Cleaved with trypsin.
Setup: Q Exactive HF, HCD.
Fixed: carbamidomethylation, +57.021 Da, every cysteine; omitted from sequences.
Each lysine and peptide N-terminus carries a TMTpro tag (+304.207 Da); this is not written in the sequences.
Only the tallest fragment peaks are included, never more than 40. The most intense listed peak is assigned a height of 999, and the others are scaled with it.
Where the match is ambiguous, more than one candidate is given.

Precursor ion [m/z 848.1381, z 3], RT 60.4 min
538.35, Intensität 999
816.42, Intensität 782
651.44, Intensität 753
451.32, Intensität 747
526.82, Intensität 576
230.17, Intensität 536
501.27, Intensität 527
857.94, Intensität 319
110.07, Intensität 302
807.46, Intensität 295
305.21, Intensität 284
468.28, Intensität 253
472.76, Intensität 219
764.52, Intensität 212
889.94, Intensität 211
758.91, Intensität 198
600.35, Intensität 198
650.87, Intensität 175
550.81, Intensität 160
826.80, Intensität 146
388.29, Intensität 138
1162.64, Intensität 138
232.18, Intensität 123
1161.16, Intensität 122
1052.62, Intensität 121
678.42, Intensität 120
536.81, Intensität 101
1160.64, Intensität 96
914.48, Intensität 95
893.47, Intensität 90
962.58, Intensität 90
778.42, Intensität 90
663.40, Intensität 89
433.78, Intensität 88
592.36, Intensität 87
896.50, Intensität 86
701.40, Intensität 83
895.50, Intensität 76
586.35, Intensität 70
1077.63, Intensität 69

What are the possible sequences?
- KEADFTTDDM[+15.9949]ILSK [confident]

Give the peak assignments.
| m/z | ion |
|---|---|
| 305.21 | tag ion |
| 433.78 | b2++ |
| 451.32 | y1 |
| 526.82 | b4++ |
| 538.35 | y2 |
| 600.35 | b5++ |
| 650.87 | b6++ |
| 651.44 | y3 |
| 701.40 | b7++ |
| 758.91 | b8++ |
| 764.52 | y4 |
| 816.42 | b9++ |
| 826.80 | precursor-CH4SO+++ |
| 889.94 | b10++ |
| 962.58 | y6-CH4SO |
| 1052.62 | b4 |

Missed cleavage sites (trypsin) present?
The count is 1, after K1.